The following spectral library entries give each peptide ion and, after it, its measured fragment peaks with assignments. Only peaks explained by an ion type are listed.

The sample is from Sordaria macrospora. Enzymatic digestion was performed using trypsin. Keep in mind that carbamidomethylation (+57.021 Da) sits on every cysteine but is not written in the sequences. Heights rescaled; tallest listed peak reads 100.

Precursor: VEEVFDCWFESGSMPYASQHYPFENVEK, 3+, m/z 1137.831
peak(258.144, 6) (y2-H2O)
peak(259.092, 8) (int(EE))
peak(276.065, 4) (int(DC))
peak(276.155, 6) (y2)
peak(277.118, 4) (int(FE))
peak(319.121, 4) (int(CW-CO))
peak(340.149, 8) (b3-H2O)
peak(347.117, 6) (int(CW))
peak(358.160, 69) (b3)
peak(423.131, 8) (int(FDC))
peak(429.235, 7) (a4)
peak(457.229, 13) (b4)
peak(462.144, 6) (int(DCW))
peak(489.266, 11) (y4)
peak(505.231, 5) (int(EEVF))
peak(587.284, 5) (int(PFENV))
peak(609.212, 4) (int(FDCW))
peak(618.312, 6) (y5)
peak(623.231, 4) (int(CWFE))
peak(684.308, 4) (int(PYASQH))
peak(862.430, 79) (y7)
peak(1025.490, 32) (y8)
peak(1162.549, 23) (y9)
peak(1165.507, 4) (y20-NH3 2+)
peak(1267.039, 7) (y21 2+)
peak(1273.569, 6) (y10-NH3)
peak(1338.551, 6) (y22-NH3 2+)
peak(1347.071, 8) (y22 2+)
peak(1377.642, 28) (y11)
peak(1448.676, 12) (y12)
peak(1485.586, 4) (b12)
peak(1611.715, 5) (y13)
peak(1691.757, 7) (y14-NH3)
peak(1708.797, 100) (y14)
peak(1839.820, 22) (y15)
peak(1926.857, 9) (y16)
peak(1983.876, 25) (y17)
peak(2070.919, 33) (y18)
peak(2181.943, 13) (y19-H2O)
peak(2199.959, 22) (y19)
Match probability: 99%

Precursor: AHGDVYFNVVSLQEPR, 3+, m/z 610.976
peak(136.076, 6) (Y immonium)
peak(173.129, 4) (int(SL-CO))
peak(175.118, 3) (y1)
peak(187.108, 2) (int(VS))
peak(201.124, 2) (int(SL))
peak(209.103, 6) (b2)
peak(242.150, 1) (int(LQ))
peak(255.146, 7) (y2-NH3)
peak(262.118, 10) (int(FN))
peak(272.171, 28) (y2)
peak(310.114, 1) (int(HGD))
peak(381.150, 3) (b4)
peak(401.211, 5) (y3)
peak(409.182, 1) (int(HGDV))
peak(425.181, 2) (int(YFN))
peak(452.224, 3) (a5)
peak(452.699, 3) (b8 2+)
peak(480.220, 13) (b5)
peak(502.234, 2) (b9 2+)
peak(512.246, 1) (y4-NH3)
peak(529.271, 18) (y4)
peak(615.286, 4) (a6)
peak(642.356, 14) (y5)
peak(643.282, 39) (b6)
peak(711.379, 2) (y6-H2O)
peak(712.363, 1) (y6-NH3)
peak(729.388, 100) (y6)
peak(790.351, 22) (b7)
peak(828.457, 69) (y7)
peak(904.393, 56) (b8)
peak(927.525, 8) (y8)
peak(986.434, 2) (b9-NH3)
peak(1003.462, 24) (b9)
peak(1041.558, 4) (y9)
peak(1171.560, 2) (b11-H2O)
Match probability: 99%